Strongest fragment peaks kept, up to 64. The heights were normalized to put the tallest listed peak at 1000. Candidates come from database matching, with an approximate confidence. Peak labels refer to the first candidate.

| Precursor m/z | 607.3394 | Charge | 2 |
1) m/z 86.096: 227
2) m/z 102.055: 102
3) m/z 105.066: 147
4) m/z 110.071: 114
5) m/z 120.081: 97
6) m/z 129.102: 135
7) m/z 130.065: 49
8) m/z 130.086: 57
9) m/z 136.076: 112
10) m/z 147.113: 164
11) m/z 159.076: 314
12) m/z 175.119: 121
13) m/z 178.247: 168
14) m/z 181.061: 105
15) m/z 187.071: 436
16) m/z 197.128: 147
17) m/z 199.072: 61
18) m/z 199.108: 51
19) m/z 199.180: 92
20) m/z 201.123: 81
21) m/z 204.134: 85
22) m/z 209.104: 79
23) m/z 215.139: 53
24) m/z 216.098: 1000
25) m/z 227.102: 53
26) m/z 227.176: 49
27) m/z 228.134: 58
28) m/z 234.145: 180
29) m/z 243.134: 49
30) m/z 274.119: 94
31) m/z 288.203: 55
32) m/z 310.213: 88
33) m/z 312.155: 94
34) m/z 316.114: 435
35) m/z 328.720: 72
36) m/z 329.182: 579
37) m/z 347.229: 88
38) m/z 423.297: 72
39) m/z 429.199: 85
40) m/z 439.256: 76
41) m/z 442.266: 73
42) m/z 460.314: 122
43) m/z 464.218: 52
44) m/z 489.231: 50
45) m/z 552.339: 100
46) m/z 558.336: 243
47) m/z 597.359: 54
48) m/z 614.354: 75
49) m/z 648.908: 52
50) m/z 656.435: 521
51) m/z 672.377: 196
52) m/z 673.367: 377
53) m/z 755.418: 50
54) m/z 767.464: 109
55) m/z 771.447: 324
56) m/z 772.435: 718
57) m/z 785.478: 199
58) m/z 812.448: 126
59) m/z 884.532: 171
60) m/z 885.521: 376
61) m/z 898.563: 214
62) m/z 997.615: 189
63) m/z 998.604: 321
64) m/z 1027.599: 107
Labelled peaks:
y1 +K 147.113
y2 +S 234.145
y3 +I 347.229
y4 +L 460.314
y6 +PV 656.435
y6++ 328.720
y7 +E 785.478
y8 +I 898.563
y9 +E 1027.599
b2 +DA 187.071
b3 +E 316.114
b4 +I 429.199
y1-H2O 129.102
y1-NH3 130.086
y7-H2O 767.464
a2 159.076
int PVL 310.213
int PVLI 423.297
int IEPV 439.256
imm(L/I) 86.096
imm(E) 102.055
Assignment: DAEIEPVLISK - 50%; DAELEPVLISK - 50%
I/L variants: identical fragment masses.

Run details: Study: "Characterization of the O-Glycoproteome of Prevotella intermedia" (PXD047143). The sample was sourced from Prevotella intermedia ATCC 25611 = DSM 20706. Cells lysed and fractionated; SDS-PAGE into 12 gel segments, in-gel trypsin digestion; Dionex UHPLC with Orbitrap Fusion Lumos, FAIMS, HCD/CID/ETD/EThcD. Experimental condition: strain: ATCC 25611. The digesting enzyme was trypsin. MS instrument: Orbitrap Fusion Lumos.